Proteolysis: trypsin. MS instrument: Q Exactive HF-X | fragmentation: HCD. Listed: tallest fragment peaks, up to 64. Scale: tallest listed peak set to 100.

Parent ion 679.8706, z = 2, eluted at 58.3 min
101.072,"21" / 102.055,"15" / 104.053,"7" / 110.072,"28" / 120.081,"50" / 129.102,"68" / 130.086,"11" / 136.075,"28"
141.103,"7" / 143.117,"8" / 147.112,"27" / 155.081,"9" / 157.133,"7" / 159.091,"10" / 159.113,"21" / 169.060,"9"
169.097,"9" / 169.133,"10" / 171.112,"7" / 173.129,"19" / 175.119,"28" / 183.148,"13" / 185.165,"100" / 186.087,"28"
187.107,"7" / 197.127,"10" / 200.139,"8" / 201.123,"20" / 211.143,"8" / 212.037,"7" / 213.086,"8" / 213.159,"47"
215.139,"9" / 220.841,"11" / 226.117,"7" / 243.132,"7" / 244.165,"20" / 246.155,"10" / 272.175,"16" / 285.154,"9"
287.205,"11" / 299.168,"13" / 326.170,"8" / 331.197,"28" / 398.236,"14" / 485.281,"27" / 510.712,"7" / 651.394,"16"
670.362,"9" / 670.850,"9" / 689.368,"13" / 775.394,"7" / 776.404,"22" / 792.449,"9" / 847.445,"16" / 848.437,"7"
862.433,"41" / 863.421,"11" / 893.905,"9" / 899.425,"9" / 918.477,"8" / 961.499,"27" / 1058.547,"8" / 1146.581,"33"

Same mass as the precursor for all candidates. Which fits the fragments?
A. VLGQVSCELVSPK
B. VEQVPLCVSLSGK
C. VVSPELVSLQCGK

Option A.

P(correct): 99%
Explained peaks:
  147.112 y1
  244.165 y2
  331.197 y3
  775.394 y7
  862.433 y8
  961.499 y9
  1146.581 y11
  213.159 b2
  398.236 b4
  129.102 y1-18
  130.086 y1-17
  185.165 a2
  285.154 GQV internal
  299.168 LGQ internal
  101.072 imm(Q)
  102.055 imm(E)